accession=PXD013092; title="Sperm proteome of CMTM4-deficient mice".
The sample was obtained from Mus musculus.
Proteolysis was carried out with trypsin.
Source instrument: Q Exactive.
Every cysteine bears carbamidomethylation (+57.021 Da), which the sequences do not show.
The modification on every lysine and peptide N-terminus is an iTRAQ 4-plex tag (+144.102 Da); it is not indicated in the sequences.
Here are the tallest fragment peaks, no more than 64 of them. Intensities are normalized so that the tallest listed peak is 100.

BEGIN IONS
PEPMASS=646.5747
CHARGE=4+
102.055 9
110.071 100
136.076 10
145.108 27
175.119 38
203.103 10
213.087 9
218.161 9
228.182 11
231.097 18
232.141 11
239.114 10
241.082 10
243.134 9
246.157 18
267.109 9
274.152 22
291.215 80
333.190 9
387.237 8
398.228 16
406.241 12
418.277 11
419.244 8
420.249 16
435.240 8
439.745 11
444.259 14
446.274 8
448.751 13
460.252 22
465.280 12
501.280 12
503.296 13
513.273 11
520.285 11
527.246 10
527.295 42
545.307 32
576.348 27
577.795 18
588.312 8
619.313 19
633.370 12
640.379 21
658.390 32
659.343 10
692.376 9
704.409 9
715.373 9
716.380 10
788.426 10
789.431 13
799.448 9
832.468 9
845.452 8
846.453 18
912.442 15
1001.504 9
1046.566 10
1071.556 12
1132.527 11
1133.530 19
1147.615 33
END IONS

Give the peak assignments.
imm(E) 102.06, imm(H) 110.07, intact tag 145.11, y2-H2O 243.13, a1 246.16, b1 274.15, b2 387.24, b6++ 398.23, b7-H2O++ 439.75, b3 444.26, b7++ 448.75, b8++ 513.27, y4 527.25, b4-H2O 527.30, b4 545.31, b9++ 577.80, b10-H2O++ 619.31, b5-H2O 640.38, b5 658.39, y5 799.45, y8 1071.56

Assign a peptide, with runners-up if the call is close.
ELGTLHTEETQEGSQKHEEL
Probability: 99%

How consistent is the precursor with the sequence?
Error -0.3 ppm vs. calculated m/z 646.5749.

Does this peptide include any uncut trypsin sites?
Number missed: 1, directly after K16.

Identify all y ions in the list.
y4, y5 and y8.

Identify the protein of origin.
UDP-glucose:glycoprotein glucosyltransferase 1 (Uggt1, Q6P5E4), residues 1532 to 1551.